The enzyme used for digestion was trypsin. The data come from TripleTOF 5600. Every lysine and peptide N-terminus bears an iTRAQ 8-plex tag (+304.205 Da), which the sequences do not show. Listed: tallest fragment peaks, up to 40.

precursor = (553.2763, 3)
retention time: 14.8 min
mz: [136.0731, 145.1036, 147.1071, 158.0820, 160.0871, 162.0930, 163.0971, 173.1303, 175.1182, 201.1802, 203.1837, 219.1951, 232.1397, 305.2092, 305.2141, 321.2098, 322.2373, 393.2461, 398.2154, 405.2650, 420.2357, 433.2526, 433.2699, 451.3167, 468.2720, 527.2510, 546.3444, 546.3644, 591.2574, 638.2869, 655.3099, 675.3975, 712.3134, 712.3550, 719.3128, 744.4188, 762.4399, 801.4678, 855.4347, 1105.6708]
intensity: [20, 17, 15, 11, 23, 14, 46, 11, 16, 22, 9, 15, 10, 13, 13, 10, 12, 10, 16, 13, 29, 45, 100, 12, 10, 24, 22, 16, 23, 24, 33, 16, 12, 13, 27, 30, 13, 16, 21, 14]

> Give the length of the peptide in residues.
Peptide length = 11 residues.

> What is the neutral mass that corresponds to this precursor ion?
Multiplying (m/z − 1.00728) by 3 gives a neutral mass of 1656.807 Da.

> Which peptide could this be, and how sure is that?
1) QIESIQEM[Oxidation]M[Oxidation]GR [near certain]

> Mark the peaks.
mz,ion
175.1182,y1
232.1397,y2
305.2141,intact tag
433.2699,b1
591.2574,y5-64
675.3975,b3
719.3128,y6-64
744.4188,b4-18

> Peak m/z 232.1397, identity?
m/z 232.1397 corresponds to y2, i.e. the last 2 residues (GR), charge 1+.